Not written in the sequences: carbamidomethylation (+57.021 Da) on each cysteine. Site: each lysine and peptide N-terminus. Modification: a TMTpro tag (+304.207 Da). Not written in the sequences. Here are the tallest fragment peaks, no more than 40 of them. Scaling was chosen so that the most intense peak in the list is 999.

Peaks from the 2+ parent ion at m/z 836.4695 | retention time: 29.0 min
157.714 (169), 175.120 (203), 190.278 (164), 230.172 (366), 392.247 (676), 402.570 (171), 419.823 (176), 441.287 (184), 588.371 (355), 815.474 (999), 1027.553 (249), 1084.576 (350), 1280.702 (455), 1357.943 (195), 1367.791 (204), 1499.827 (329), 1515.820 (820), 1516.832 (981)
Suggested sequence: SPVGPDQTQAVIR
Estimated confidence: 0.90
Mods: only the fixed ones | Formula: C66[13C]7H123N19[15N]2O23 | Monoisotopic mass: 1670.9276 Da | Precursor error: -1.9 ppm | Bonds covered: 5 of 12 | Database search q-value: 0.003 | Species: Mus musculus | Order not fixed by the main ion series: P2-V3, P5-D6, Q7-I12
Peak assignments:
175.120 → y1
392.247 → b1
441.287 → y4-NH3
588.371 → b3
815.474 → y7
1027.553 → y9
1084.576 → y10
1280.702 → y12

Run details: The sample originates from Mus musculus. The sample: material: medial prefrontal cortex. Protease for the digest: trypsin. Note that the instrument was Orbitrap Fusion Lumos.